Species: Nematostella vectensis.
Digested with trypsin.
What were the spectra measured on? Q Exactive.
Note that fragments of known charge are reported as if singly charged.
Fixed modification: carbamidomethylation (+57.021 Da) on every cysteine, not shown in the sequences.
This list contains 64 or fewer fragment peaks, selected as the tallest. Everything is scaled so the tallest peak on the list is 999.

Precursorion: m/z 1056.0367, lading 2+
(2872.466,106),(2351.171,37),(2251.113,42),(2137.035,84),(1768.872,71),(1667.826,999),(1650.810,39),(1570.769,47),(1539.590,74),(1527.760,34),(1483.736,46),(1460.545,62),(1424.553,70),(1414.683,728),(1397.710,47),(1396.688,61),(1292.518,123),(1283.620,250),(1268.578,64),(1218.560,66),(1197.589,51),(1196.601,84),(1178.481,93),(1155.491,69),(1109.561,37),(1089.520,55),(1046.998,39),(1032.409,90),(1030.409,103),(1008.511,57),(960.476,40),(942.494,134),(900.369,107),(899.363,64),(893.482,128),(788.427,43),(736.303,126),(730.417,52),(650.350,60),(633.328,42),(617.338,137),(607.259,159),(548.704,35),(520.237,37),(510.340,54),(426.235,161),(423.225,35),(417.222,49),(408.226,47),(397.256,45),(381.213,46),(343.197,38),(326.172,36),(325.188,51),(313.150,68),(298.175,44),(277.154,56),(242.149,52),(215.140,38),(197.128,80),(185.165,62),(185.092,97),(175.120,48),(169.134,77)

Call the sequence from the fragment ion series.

Precursor m/z 1056.0367, charge 2+, neutral mass 2110.059 Da.

y ions, from the C-terminus, starting at water plus a proton (19.018):
y1 175.120: +156.102 = R
y3 417.222: +242.102 = a gap (could be N + Q, in either order)
y5 617.338: +200.116 = a gap (could be L/I + S, or T + V, in either order)
y6 730.417: +113.079 = L/I
y7 893.482: +163.065 = Y
y8 1008.511: +115.029 = D
y9 1109.561: +101.050 = T
y10 1196.601: +87.040 = S
y11 1283.620: +87.019 = S
y12 1396.688: +113.068 = L/I
y13 1483.736: +87.048 = S
y14 1570.769: +87.033 = S
y15 1667.826: +97.057 = P
y16 1768.872: +101.046 = T
Gap between the last y ion and the whole peptide (MH+): 342.19 = a gap (could be R + W, in either order)

The b series is read from the N-terminus and starts from a proton (1.007):
b ion 242.149: +241.142 = a gap (could be L/I + Q, in either order)
b ion 343.197: +101.048 = T

Together the steps give [241.142]TTPSSLSSTDYL[200.116][242.102]R, with each open stretch written as its mass. Each L may be isoleucine.

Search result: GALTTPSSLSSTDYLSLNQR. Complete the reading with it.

241.142 Da is GAL, whose residues add up to 241.143.
200.116 Da is SL, whose residues add up to 200.116.
242.102 Da is NQ, whose residues add up to 242.102.
The peptide's calculated mass is 2110.054 Da.

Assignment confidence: 99%
Explained peaks: y(1) = 175.12, y(3) = 417.22, y(5) = 617.34, y(6) = 730.42, y(7) = 893.48, y(8) = 1008.51, y(9) = 1109.56, y(10) = 1196.60, y(11) = 1283.62, y(12) = 1396.69, y(13) = 1483.74, y(14) = 1570.77, y(15) = 1667.83, y(16) = 1768.87, b(3) = 242.15, b(4) = 343.20, y(15)-NH3 = 1650.81, b(4)-H2O = 325.19, b(5)-H2O = 426.24